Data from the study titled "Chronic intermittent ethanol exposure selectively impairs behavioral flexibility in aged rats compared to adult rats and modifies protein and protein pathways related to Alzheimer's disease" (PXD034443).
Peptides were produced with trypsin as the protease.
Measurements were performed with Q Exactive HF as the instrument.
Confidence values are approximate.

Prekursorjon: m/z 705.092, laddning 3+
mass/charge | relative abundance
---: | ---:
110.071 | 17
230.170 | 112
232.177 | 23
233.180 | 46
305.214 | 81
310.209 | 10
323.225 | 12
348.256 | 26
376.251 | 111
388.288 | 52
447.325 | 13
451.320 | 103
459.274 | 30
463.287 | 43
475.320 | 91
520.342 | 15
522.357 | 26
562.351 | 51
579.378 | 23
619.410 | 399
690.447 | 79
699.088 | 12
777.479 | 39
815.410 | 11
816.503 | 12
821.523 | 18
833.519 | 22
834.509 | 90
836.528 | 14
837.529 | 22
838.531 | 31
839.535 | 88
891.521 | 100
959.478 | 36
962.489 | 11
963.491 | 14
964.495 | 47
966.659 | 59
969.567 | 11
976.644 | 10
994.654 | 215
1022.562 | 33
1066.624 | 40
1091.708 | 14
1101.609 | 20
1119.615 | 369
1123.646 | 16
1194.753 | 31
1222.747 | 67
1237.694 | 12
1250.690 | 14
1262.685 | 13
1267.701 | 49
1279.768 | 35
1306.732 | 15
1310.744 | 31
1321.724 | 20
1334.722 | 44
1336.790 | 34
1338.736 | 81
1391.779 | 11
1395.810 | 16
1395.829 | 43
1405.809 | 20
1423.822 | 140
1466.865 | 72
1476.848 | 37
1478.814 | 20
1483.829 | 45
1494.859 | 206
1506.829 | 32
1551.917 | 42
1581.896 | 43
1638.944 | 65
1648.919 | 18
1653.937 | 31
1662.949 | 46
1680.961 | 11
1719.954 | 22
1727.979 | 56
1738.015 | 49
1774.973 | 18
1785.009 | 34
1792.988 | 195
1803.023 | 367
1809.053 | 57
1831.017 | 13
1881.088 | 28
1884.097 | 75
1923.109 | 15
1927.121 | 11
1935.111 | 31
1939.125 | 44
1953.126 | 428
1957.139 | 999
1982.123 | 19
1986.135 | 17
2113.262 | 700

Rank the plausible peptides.
[TMTpro]-AVSK[TMTpro]PMGGSAPAK[TMTpro] (99%)

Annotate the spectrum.
305.214: tag ion, 310.209: y3²⁺, 348.256: a1, 376.251: b1, 447.325: a2, 451.320: y1, 475.320: b2, 522.357: y2, 562.351: b3, 619.410: y3, 690.447: y4, 699.088: prec-H2O³⁺, 777.479: y5, 891.521: y7, 966.659: a4, 976.644: b4-H2O, 994.654: b4, 1022.562: y8, 1091.708: b5, 1101.609: y9-H2O, 1119.615: y9, 1194.753: a6, 1222.747: b6, 1279.768: b7, 1336.790: b8, 1395.829: a9, 1405.809: b9-H2O, 1423.822: b9, 1466.865: a10, 1476.848: b10-H2O, 1494.859: b10, 1551.917: y10, 1638.944: y11, 1662.949: b12, 1738.015: y12, 2113.262: prec

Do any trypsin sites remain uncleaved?
No.

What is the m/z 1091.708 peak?
m/z 1091.708 represents b5, namely the first 5 residues (AVSKP), charge 1+.

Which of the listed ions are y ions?
y1, y2, y3, y4, y5, y7, y8, y9, y10, y11 and y12.

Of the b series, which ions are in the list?
b1, b2, b3, b4, b5, b6, b7, b8, b9, b10 and b12.